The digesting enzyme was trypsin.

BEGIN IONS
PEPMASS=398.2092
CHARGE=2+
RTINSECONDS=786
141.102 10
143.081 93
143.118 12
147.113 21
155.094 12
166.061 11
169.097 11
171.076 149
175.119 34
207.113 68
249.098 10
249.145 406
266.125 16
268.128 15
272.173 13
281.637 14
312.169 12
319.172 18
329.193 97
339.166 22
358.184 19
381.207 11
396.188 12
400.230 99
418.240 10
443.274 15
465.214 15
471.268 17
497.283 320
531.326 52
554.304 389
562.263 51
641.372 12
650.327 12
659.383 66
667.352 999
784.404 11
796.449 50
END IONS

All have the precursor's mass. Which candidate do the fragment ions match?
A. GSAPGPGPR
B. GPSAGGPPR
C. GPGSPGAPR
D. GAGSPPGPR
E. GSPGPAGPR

Option E: GSPGPAGPR. Matched b and y fragment ions: 3 for A, 3 for B, 6 for C, 4 for D and 8 for E.

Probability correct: 99%
Ions assigned: 175.119 [y1], 272.173 [y2], 329.193 [y3], 400.230 [y4], 497.283 [y5], 249.145 [y5^2], 554.304 [y6], 396.188 [b5], 312.169 [y3-NH3], 141.102 [internal PA-CO], 169.097 [internal PA], 339.166 [internal SPGP]